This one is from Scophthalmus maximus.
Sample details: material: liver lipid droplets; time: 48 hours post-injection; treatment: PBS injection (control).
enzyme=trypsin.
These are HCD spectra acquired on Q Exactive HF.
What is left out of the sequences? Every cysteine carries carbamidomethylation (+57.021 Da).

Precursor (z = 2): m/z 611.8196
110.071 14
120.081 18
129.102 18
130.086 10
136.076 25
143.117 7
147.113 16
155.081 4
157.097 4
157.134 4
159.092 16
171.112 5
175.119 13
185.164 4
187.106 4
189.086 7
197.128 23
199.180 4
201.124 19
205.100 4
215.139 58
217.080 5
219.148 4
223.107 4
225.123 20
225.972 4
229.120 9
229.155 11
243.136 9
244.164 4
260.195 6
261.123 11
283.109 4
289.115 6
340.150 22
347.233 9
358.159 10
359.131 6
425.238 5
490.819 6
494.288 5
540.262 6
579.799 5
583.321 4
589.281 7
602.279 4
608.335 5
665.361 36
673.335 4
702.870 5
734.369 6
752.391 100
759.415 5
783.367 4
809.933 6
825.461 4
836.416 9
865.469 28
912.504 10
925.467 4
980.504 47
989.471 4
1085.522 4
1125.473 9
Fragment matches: 147.113 (y1 +K), 260.195 (y2 +L), 347.233 (y3 +S), 494.288 (y4 +F), 608.335 (y5 +N), 665.361 (y6 +G), 752.391 (y7 +S), 865.469 (y8 +L), 980.504 (y9 +D), 243.136 (b2 +EL), 358.159 (b3 +D), 129.102 (y1-H2O), 130.086 (y1-NH3), 734.369 (y7-H2O), 225.123 (b2-H2O), 340.150 (b3-H2O), 540.262 (b5-H2O), 215.139 (a2), 201.124 (int. LS), 120.081 (Imm-F)
Top candidate: ELDLSGNFSLK - very high
Precursor mass error: +0.4 ppm
Explained intensity: 60%
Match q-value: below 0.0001
Observed mass: 1221.625 Da